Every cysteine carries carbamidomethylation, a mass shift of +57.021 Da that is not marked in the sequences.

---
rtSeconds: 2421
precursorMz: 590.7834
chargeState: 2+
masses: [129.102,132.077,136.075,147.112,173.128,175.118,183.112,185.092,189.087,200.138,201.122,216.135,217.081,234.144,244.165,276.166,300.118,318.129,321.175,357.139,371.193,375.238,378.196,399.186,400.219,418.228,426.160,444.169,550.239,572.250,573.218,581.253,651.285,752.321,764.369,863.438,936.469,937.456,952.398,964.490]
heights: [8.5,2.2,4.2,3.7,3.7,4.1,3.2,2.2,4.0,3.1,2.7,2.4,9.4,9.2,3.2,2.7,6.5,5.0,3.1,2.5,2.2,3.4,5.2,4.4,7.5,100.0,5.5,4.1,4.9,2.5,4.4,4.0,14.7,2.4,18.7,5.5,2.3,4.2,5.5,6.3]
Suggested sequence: SETVLTCASGR, probability 99%
Modified residues: only the fixed ones
Intensity explained: 28%
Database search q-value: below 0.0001
From protein: Integrin alpha-3 (ITGA3, P17852)
Protein positions: 898-908
Organism: Cricetulus griseus
Neutral mass: 1179.552 Da
Residues the ladder does not order: S1-E2, C7-G10
Assignments:
ion	m/z
y7	764.369
y6	651.285
b2	217.081
b3-H2O	300.118
y9	964.490
y8	863.438
b3	318.129
y5	550.239
b4-H2O	399.186
y1	175.118
a2	189.087

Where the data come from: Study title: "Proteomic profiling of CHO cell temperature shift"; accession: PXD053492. Sampled organism(s): Cricetulus griseus. The peptides result from digestion with trypsin. The spectra come from Orbitrap Eclipse, and fragmentation was by HCD.